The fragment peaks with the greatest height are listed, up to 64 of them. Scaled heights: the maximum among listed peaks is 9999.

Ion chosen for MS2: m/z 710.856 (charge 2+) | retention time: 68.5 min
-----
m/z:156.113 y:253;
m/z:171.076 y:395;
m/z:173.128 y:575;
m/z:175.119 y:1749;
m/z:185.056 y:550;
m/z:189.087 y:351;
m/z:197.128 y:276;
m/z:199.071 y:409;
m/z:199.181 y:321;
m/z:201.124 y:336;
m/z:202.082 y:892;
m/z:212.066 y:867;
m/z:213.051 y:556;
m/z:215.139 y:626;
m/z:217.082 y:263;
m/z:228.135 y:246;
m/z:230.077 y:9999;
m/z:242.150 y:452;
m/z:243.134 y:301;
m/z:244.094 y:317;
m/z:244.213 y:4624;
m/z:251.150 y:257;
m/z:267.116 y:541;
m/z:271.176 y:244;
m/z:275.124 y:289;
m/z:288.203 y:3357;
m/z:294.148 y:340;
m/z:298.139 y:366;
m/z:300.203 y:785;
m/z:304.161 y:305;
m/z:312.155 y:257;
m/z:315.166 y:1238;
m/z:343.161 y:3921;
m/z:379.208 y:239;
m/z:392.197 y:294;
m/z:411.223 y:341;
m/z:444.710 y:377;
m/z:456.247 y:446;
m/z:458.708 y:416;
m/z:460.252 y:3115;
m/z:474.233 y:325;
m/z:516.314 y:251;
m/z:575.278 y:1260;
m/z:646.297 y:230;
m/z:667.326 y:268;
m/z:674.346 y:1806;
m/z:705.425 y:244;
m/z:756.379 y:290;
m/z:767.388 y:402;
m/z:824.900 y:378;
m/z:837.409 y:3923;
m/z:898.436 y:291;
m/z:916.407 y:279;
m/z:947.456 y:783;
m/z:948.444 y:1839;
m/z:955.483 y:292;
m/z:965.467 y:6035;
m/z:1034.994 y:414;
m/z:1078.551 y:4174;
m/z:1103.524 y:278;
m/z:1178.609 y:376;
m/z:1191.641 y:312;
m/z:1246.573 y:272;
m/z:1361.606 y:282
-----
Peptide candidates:
1. DNIIQYVDGVER, 99%
Chemical formula: C61H97N17O22
Monoisotopic mass: 1419.6994 Da
Intensity explained: 67%
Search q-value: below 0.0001
Protein's organism: Entamoeba histolytica
Measured neutral mass: 1419.697 Da
Peak labels:
230.077: b2
965.467: y8
1078.551: y9
837.409: y7
343.161: b3
460.252: y4
948.444: y8-NH3
674.346: y6
175.119: y1
575.278: y5
315.166: a3
202.082: a2
212.066: b2-H2O
947.456: y8-H2O
213.051: b2-NH3
242.150: int(IQ)
456.247: b4
474.233: y8-H2O²⁺
1191.641: y10
304.161: y2
228.135: int(NI)

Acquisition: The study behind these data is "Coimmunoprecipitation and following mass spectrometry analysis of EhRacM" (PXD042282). In terms of species, the sample is from Entamoeba histolytica HM-1:IMSS. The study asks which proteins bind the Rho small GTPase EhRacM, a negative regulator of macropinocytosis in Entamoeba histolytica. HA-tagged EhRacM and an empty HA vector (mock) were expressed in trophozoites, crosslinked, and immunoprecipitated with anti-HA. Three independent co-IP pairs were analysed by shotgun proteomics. Enzymatic digestion was performed using trypsin. Spectra from Orbitrap Fusion Lumos.